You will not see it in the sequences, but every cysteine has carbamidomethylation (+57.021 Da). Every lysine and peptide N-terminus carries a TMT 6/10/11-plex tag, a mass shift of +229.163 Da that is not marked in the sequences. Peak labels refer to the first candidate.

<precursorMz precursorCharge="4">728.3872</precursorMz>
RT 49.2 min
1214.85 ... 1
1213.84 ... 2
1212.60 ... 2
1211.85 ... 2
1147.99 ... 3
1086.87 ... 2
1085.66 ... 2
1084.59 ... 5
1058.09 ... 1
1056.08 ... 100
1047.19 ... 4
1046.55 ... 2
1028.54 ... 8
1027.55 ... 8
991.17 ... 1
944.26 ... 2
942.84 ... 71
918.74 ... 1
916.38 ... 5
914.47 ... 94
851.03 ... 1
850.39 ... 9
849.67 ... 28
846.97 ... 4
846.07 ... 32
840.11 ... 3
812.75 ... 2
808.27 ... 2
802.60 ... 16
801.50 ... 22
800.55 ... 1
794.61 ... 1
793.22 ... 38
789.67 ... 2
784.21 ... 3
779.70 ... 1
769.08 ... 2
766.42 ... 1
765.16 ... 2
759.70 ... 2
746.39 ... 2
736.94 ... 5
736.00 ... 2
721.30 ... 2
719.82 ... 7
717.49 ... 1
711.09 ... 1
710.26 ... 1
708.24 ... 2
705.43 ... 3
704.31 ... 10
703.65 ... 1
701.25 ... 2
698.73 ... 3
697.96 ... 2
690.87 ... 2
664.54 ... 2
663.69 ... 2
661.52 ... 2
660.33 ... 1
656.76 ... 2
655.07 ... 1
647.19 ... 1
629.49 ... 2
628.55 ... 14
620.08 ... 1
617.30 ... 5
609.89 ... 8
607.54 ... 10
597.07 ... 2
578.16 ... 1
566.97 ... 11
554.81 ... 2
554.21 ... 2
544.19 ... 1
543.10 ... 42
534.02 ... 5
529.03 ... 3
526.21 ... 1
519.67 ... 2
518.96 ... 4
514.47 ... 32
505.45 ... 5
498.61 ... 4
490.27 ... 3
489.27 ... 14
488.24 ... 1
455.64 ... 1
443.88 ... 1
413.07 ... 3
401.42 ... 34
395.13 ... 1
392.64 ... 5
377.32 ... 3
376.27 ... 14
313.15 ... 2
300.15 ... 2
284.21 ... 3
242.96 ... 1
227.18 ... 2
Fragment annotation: 376.27: y1 +K; 489.27: y2 +L; 617.30: y3 +Q; 704.31: y4 +S; 801.50: y5 +P; 401.42: y5(2+); 1027.55: y7 +PE; 514.47: y7(2+); 1084.59: y8 +G; 543.10: y8(2+); 607.54: y9(2+) +E; 793.22: b12(2+); 849.67: b13(2+) +L; 942.84: b15(2+) +EG; 1046.55: b17-18(2+); 377.32: y1+i; 490.27: y2+i; 705.43: y4+i; 1085.66: y8+i
Call: YRDAAVMAFGCILEGPEPSQLK - 99%
PTMs: only the fixed ones; Share of listed intensity explained: 44%; Taxon: Homo sapiens; Precursor neutral mass: 2909.520 Da; Order taken from the database: Y1-I12, P16-E17

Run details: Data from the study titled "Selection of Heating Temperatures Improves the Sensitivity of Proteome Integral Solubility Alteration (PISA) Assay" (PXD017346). Source species: Homo sapiens. The sample: material: cell line lysate. Proteins were cut into peptides with trypsin. The instrument in this experiment was Orbitrap Fusion; ions were fragmented by CID. Expect fragment mass errors of up to 0.5 m/z.